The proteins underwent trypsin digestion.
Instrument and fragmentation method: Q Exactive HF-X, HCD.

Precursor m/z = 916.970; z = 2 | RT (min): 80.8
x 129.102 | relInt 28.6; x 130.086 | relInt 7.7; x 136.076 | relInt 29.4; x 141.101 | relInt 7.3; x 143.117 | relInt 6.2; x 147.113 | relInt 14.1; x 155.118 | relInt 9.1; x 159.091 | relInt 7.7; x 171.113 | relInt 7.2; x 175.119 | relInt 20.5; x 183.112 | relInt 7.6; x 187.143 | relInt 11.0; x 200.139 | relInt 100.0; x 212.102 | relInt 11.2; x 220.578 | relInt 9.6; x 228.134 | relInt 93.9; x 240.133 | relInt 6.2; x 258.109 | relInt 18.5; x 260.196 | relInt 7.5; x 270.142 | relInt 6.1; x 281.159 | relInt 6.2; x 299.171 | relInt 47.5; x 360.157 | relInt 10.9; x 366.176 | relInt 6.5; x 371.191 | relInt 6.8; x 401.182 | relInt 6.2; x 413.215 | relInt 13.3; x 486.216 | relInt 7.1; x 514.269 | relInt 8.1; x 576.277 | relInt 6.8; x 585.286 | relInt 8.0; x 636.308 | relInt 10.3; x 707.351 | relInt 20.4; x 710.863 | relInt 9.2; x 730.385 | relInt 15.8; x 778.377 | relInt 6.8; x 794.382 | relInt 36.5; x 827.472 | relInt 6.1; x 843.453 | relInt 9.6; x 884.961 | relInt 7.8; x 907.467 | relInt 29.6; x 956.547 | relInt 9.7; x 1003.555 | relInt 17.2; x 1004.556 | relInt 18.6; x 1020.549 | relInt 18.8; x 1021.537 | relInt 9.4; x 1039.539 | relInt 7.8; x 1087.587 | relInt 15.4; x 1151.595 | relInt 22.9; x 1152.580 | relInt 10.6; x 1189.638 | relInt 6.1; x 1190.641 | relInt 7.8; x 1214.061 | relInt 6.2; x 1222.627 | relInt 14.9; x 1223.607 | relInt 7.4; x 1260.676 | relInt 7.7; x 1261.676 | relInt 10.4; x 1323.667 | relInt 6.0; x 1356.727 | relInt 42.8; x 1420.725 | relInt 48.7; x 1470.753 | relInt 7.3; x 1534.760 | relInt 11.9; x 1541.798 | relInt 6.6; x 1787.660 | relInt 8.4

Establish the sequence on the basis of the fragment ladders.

A precursor at m/z 916.970 with charge 2+ means a neutral mass of 1831.925 Da.

With water plus a proton (19.018) as the starting point, the y ladder from the C-terminus reads:
y1 175.119: +156.101 = R
y 636.308: +461.189 = a stretch that the mass alone does not identify
y 707.351: +71.043 = A
y 794.382: +87.031 = S
y 907.467: +113.085 = L/I
y 1020.549: +113.082 = L/I
y 1151.595: +131.046 = M
y 1222.627: +71.032 = A
y 1323.667: +101.040 = T
y 1420.725: +97.058 = P
y 1534.760: +114.035 = N
Between the last y ion and the whole peptide (MH+): 298.17 = a stretch that the mass alone does not identify

Take a proton (1.007) as the start and read the b series from the N-terminus:
b2 228.134: +227.127 = perhaps A + R, or L/I + N, or Q + V (order unknown)
b3 299.171: +71.037 = A
b4 413.215: +114.044 = N

So far the sequence reads [gap 227.127]ANPTAMLLSA[gap 461.189]R, with masses in place of the unread parts. L stands for leucine or isoleucine, which have the same mass.

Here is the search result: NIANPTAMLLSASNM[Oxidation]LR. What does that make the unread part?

227.127 Da is NI, whose residues add up to 227.127.
461.189 Da is SNM[Oxidation]L, whose residues add up to 461.194.
Total: 1831.928 Da calculated, 1831.925 Da from the precursor.

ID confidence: 0.99
Assigned peaks:
175.119	y1
200.139	a2
212.102	internal NP
228.134	b2
270.142	internal PTA
281.159	b3-18
299.171	b3
401.182	internal PTAM
413.215	b4
514.269	internal PTAML
636.308	y5
707.351	y6
710.863	y13(2+)
730.385	y7-64
794.382	y7
907.467	y8
956.547	y9-64
1020.549	y9
1021.537	b10-18
1087.587	y10-64
1151.595	y10
1222.627	y11
1323.667	y12
1356.727	y13-64
1420.725	y13
1534.760	y14